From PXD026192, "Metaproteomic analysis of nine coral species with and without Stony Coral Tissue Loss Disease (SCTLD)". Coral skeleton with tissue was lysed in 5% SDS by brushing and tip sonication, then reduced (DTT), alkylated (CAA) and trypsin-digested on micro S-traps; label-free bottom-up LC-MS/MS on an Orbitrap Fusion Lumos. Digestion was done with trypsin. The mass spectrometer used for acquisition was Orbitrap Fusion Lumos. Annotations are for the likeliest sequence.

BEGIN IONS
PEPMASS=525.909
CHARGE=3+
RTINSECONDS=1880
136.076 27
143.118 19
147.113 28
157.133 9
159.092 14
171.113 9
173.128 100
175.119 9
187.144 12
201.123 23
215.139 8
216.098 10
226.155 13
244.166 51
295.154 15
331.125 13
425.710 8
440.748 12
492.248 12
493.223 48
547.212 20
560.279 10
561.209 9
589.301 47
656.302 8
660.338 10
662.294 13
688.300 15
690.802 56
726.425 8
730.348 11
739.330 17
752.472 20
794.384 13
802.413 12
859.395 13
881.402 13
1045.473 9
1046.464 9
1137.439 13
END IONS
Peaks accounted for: 147.113 y1+, 730.348 y6+, 859.395 y7+, 1045.473 y8+, 688.300 y11++, 201.123 b2+, 656.302 y11-CH4SO++, 173.128 a2+, 331.125 int TND, 159.092 W immonium
Top candidate: SLTNDWEEHM[Oxidation]AVK [90%]
Monoisotopic mass: 1574.7035 Da | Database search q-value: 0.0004 | Measured neutral mass: 1574.705 Da | Stretches of unproven order: S1-L2, T3-D5, E8-V12